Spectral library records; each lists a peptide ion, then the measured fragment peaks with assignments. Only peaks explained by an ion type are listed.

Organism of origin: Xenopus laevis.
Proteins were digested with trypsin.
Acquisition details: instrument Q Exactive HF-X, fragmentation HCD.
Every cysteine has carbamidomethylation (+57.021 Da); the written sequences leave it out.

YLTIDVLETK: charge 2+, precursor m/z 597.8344
102.055 6 E immonium
129.102 28 y1-H2O
130.086 6 y1-NH3
136.075 100 Y immonium
147.113 10 y1
187.144 24 internal LT-CO
197.128 6 internal LT-H2O
215.139 7 internal LT
248.160 14 y2
249.159 76 a2
277.154 17 b2
330.164 9 internal TID
359.191 10 y3-H2O
377.202 12 y3
429.234 8 internal TIDV
490.284 5 y4
589.354 8 y5
704.382 18 y6
817.464 9 y7
900.496 5 y8-H2O
918.511 39 y8
1031.593 7 y9
Probability correct: 0.99

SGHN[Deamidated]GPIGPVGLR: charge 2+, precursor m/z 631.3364
110.071 100 H immonium
175.119 20 y1
195.087 9 internal GH
253.093 11 internal HN[Deamidated]
264.109 26 b3-H2O
282.120 40 b3
310.114 11 internal GHN[Deamidated]
397.146 17 b4
454.168 21 b5
541.345 10 y5
559.310 35 y11 2+
598.367 38 y6
622.330 15 prec-H2O 2+
808.505 37 y8
865.525 74 y9
980.551 93 y10
Probability correct: 0.99

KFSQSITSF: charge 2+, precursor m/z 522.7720
120.081 100 F immonium
166.086 100 y1
235.107 30 y2-H2O
253.118 66 y2
578.292 17 b5
663.383 11 a6
691.376 12 b6
774.414 11 b7-H2O
Probability correct: 0.99

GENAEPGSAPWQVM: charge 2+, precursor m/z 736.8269
101.071 15 Q immonium
150.058 61 y1
159.076 19 a2
186.087 35 internal NA
187.071 40 b2
249.127 49 y2
256.144 17 internal PW-CO
284.139 44 internal PW
301.114 69 b3
313.151 27 internal PGSA
315.128 27 internal ENA
344.156 31 a4
355.124 16 b4-NH3
359.174 15 y3-H2O
372.151 54 b4
377.184 16 y3
412.198 100 internal PWQ
483.183 24 b5-H2O
484.165 25 b5-NH3
501.194 38 b5
511.264 35 internal PWQV
596.282 15 internal PGSAPW
660.317 43 y5
813.338 38 b9
972.459 89 y9
Probability correct: 0.99